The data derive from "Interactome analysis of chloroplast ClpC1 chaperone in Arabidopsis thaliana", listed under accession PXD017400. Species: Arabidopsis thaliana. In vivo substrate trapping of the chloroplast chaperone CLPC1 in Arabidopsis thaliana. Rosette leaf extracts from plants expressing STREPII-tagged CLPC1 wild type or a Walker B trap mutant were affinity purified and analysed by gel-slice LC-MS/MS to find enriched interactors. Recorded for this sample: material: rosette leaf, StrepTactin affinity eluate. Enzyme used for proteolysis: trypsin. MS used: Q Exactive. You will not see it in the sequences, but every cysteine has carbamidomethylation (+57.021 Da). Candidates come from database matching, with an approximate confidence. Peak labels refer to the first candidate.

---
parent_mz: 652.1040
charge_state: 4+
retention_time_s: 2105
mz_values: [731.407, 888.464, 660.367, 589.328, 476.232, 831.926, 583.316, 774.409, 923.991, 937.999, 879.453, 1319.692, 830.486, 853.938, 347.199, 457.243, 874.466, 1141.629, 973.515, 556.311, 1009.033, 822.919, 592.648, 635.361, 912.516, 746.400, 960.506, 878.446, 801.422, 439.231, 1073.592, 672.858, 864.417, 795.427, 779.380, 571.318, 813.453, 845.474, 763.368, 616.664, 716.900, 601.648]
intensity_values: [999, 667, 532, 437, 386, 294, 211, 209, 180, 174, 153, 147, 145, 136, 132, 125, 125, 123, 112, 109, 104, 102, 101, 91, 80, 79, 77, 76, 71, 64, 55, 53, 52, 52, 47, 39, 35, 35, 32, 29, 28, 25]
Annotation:
y3	347.20
b4-H2O	439.23
b4	457.24
b5	556.31
b11²⁺	571.32
y5	589.33
b16³⁺	592.65
b12²⁺	635.36
y6	660.37
b13²⁺	716.90
y7	731.41
b14²⁺	774.41
b7-H2O	795.43
b7	813.45
b15-H2O²⁺	822.92
y8	830.49
b15²⁺	831.93
b16-H2O²⁺	879.45
b16²⁺	888.46
b8	912.52
b17²⁺	938.00
b18²⁺	973.52
b19²⁺	1009.03
b11	1141.63
Suggested sequence: DNKVVKEVTGAKYDDLVAAIETAR
How sure: confident, 99%
Other possibilities: none
Monoisotopic mass: 2604.3759 Da | Mass error: +4.2 ppm | Explained intensity: 73% | Measured neutral mass: 2604.387 Da | Stretches of unproven order: D1-V4, K6-E7, T9-A11, I20-E21, T22-R24